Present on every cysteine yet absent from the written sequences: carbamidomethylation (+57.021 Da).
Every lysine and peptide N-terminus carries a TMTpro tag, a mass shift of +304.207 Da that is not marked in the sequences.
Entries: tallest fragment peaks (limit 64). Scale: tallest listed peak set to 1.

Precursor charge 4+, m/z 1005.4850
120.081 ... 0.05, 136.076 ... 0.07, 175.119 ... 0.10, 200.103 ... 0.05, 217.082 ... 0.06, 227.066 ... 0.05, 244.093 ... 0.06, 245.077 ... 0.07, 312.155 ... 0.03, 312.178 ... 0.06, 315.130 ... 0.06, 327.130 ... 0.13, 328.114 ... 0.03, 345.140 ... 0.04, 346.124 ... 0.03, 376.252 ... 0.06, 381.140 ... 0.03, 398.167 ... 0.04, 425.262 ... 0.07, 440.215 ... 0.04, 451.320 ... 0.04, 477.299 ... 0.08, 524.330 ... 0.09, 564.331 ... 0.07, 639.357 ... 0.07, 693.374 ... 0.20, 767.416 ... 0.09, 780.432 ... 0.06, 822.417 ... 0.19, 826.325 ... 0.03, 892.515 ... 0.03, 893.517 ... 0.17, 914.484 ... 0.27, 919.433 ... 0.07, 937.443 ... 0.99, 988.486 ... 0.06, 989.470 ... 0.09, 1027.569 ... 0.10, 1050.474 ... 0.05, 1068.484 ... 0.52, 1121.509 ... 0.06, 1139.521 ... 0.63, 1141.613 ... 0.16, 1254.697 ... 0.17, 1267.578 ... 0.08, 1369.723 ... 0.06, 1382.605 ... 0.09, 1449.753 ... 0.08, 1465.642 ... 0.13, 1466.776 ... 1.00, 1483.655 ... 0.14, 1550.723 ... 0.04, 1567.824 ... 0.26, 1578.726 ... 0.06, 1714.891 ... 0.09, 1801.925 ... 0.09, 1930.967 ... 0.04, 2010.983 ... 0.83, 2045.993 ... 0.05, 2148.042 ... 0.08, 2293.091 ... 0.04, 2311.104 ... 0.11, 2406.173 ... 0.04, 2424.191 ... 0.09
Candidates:
1) ATSEEDMAQDTIIYTDESFTPDLNIFQDVLHR (0.99)
PTMs: only the fixed ones; Mass error: -0.1 ppm; Backbone bonds with an ion: 28 of 31; Organism: Rattus norvegicus; Residues the ladder does not order: I12-T15
Peak identities: 1466.776 y12, 937.443 b6, 1139.521 b8, 1068.484 b7, 914.484 y7, 1567.824 y13, 693.374 b4, 822.417 b5, 1254.697 y10, 1141.613 y9, 1483.655 b11, 1465.642 b11-H2O, 327.130 internal-QDT-H2O, 175.119 y1, 1027.569 y8, 524.330 y4, 1382.605 b10, 767.416 y6, 1714.891 y14, 1801.925 y15, 1267.578 b9, 1449.753 y12-NH3, 477.299 b2, 136.076 imm Y, 564.331 b3, 919.433 b6-H2O, 425.262 y3, 639.357 y5, 245.077 internal-ED, 217.082 internal-SE, 312.178 y2, 1578.726 b12-H2O, 1121.509 b8-H2O, 1369.723 y11, 244.093 internal-QD, 315.130 internal-AQD, 376.252 b1, 200.103 internal-AQ, 1050.474 b7-H2O, 120.081 imm F, 2045.993 y17, 227.066 internal-ED-H2O, 345.140 internal-QDT, 440.215 internal-PDLN, 2293.091 y19-NH3, 2406.173 y20-NH3, 1930.967 y16, 346.124 internal-SEE, 328.114 internal-SEE-H2O

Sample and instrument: The origin of the sample is Rattus norvegicus. Sample conditions: material: hippocampus; time: aged (70 weeks old at start); tmt mix: ethanol gavage and water gavage rats; fraction: 16. Protease: trypsin. Instrument: Q Exactive HF.